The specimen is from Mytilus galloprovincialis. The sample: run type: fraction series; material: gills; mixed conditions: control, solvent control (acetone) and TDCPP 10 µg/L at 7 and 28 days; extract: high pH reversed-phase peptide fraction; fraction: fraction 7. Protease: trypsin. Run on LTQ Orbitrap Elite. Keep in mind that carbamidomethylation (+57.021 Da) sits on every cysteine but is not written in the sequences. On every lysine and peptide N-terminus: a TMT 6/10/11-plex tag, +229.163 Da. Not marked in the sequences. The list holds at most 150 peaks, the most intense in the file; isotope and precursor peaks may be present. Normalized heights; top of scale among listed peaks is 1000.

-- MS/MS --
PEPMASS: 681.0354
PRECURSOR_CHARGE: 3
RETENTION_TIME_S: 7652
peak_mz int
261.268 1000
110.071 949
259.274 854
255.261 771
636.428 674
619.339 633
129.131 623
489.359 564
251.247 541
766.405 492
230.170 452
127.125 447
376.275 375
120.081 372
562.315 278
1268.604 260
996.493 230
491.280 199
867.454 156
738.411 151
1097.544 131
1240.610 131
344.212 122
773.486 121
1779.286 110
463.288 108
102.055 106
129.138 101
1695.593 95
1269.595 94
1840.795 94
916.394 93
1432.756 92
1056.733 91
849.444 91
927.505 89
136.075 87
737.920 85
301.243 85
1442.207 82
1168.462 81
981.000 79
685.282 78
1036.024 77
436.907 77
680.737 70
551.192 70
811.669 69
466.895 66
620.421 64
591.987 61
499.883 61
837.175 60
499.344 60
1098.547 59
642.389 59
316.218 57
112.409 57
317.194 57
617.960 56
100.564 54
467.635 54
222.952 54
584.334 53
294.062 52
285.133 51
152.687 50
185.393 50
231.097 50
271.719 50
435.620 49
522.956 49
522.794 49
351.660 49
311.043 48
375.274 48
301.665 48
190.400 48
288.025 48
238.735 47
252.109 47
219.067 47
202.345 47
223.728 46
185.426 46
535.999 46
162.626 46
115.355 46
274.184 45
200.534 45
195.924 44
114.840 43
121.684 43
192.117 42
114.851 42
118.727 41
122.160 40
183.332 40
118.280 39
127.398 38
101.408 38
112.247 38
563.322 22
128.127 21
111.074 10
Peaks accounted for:
102.055,immonium E
110.071,immonium H
111.074,immonium H isotope
120.081,immonium F
127.125,reporter
128.127,reporter
129.131,reporter
129.138,reporter
230.170,intact tag
231.097,internal TE
252.109,internal NH
285.133,internal HF
316.218,a1+
344.212,b1+
376.275,y1+
463.288,a2+
489.359,y2+
491.280,b2+
562.315,b3+
563.322,b3+ isotope
619.339,b4+
636.428,y3+
738.411,a5+
766.405,b5+
773.486,y4+
849.444,y13++
867.454,b6+
996.493,b7+
1097.544,b8+
1098.547,b8+ isotope
1240.610,a10+
1268.604,b10+
Match: NFAGFTETGNHFIK [very high, 99%]
Formula: C89[13C]8H143N21[15N]2O25
Calculated monoisotopic mass: 2040.0835 Da
Mass error: +0.4 ppm
Matched intensity: 53%
Cleavages seen: 12 of 13
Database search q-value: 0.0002
Source protein: Thioredoxin domain-containing protein 5 (MGAL_10B041593, A0A8B6BT38)
Protein positions: 157-170
Species: Mytilus galloprovincialis
Stretches of unproven order: G9-N10